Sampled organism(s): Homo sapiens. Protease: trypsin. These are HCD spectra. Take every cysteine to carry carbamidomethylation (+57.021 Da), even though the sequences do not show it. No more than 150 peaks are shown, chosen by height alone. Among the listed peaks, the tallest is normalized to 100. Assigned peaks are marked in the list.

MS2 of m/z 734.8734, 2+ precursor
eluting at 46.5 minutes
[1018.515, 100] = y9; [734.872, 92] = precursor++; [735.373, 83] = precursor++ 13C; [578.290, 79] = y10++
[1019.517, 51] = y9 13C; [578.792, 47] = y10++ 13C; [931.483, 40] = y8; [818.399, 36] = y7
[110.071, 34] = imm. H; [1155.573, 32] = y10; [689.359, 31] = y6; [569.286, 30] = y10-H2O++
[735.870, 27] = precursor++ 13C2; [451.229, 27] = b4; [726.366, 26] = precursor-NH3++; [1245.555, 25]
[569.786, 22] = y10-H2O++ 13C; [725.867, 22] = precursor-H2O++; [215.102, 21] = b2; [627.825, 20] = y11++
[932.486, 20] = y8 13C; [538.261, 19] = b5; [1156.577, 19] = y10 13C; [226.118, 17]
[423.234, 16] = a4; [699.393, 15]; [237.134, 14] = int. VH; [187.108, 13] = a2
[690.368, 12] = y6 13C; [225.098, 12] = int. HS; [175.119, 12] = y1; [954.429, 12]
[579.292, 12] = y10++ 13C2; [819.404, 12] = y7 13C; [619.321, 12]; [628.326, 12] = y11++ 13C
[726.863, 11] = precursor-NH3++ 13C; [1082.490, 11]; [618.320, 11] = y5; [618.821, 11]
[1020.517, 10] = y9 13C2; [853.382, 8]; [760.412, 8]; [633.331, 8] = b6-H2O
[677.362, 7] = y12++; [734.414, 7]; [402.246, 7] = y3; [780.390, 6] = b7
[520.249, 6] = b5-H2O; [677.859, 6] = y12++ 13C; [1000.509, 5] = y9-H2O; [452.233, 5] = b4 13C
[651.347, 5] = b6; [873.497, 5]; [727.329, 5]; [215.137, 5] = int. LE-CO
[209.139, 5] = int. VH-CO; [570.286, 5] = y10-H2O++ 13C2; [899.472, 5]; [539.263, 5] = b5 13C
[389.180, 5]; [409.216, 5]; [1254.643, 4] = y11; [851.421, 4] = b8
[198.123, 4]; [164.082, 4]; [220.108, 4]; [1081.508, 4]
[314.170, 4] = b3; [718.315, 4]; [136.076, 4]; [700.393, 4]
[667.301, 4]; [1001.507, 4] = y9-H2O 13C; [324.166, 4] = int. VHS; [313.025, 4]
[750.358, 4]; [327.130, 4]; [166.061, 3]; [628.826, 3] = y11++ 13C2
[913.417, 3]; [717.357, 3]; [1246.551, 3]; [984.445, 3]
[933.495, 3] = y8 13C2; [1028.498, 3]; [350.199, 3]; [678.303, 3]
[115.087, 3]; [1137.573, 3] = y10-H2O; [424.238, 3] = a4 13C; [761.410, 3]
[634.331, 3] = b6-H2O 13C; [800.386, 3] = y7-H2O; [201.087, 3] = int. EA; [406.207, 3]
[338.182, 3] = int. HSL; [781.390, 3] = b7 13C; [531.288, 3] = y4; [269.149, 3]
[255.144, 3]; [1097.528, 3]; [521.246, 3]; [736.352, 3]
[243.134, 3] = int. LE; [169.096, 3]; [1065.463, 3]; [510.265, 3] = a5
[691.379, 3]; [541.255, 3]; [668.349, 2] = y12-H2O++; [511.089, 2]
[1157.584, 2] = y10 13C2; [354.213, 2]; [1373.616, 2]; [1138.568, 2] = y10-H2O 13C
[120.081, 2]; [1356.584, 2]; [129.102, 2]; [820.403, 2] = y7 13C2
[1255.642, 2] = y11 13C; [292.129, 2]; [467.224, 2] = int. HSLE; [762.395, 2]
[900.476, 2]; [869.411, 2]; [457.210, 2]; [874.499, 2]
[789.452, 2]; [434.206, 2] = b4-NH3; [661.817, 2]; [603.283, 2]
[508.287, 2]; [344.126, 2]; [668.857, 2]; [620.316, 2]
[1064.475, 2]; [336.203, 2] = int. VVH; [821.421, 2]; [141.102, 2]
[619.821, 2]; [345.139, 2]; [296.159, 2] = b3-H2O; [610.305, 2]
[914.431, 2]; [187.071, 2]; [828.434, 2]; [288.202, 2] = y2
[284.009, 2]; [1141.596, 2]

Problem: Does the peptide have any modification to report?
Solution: Yes, the following: deamidation on N1.

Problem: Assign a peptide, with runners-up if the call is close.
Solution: N[+0.9840]VVHSLEASENIR, probability 0.99

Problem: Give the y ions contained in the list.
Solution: y1, y2, y3, y4, y5, y6, y7, y8, y9, y10, y11 and y12.

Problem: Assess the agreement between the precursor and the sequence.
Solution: With a calculated m/z of 734.8732, the error comes to +0.3 ppm.

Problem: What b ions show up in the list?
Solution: b2, b3, b4, b5, b6, b7 and b8.

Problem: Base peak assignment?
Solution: m/z 1018.515: y9, the last 9 residues (SLEASENIR), charge 1+.